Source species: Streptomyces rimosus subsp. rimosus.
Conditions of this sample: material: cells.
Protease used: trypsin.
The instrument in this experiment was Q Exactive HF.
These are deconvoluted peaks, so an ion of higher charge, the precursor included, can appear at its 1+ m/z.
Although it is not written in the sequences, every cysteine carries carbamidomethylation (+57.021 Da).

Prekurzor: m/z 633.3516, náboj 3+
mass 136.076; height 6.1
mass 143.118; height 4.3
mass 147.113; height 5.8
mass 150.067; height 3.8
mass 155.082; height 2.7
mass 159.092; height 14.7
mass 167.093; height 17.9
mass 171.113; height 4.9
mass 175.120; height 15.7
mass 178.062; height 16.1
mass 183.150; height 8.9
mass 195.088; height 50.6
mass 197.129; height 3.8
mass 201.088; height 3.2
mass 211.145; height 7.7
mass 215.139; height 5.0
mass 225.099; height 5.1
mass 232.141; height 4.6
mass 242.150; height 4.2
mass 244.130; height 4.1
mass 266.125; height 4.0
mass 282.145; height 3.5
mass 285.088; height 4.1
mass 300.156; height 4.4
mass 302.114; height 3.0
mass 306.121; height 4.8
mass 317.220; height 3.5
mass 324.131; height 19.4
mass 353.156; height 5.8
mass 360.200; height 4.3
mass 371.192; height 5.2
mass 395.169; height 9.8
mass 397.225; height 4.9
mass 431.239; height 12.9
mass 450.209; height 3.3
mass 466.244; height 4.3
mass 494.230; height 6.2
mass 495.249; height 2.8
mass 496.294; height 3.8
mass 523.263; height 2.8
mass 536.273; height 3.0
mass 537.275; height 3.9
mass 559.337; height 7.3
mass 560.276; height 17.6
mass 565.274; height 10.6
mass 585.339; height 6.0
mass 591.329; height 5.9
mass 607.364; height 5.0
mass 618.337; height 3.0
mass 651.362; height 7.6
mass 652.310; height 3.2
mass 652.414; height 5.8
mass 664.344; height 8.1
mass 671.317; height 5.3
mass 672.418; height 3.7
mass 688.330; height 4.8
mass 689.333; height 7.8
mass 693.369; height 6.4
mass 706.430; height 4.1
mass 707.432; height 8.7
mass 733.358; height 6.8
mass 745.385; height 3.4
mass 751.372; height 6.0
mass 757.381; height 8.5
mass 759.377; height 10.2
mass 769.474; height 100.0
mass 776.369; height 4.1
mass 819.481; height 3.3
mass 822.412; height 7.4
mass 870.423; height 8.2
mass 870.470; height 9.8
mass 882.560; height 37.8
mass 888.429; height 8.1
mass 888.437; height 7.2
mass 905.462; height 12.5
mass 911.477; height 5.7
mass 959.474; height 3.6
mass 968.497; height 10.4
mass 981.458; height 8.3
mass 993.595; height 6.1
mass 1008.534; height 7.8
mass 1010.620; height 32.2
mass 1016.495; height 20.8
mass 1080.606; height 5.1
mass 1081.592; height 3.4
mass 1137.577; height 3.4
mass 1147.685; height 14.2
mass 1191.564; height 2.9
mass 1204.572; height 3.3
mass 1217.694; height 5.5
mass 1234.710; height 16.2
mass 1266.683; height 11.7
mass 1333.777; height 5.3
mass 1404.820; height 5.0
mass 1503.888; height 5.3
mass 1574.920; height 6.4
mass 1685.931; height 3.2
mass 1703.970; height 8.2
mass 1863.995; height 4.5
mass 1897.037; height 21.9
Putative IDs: {"GHEAVAVSHQLPIWVVR": 0.99}
PTMs: none
Molecular formula: C87H136N26O22
Calculated monoisotopic mass: 1897.0323 Da
Mass error: +0.4 ppm
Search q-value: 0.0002
Protein's organism: Streptomyces rimosus
Peak assignments: 769.474 y6, 195.088 b2, 882.560 y7, 1010.620 y8, 1016.495 b10, 324.131 b3, 167.093 a2, 1234.710 y10, 175.120 y1, 159.092 W immonium, 1147.685 y9, 565.274 b6, 395.169 b4, 183.150 internal-LP-CO, 870.423 b9-H2O, 1703.970 y15, 664.344 b7, 888.429 b9, 211.145 internal-LP, 559.337 y4, 733.358 b8-H2O, 1574.920 y14, 993.595 y8-NH3, 751.372 b8, 353.156 internal-SHQ, 1217.694 y10-NH3, 1503.888 y13, 1333.777 y11, 371.192 internal-EAVA, 225.099 internal-SH, 1404.820 y12, 171.113 internal-AV, 397.225 internal-PIW, 306.121 b3-H2O, 300.156 internal-EAV, 466.244 internal-SHQL, 143.118 internal-AV-CO, 242.150 internal-QL, 266.125 internal-HQ, 496.294 internal-PIWV, 672.418 y5, 282.145 internal-EAV-H2O, 201.088 internal-EA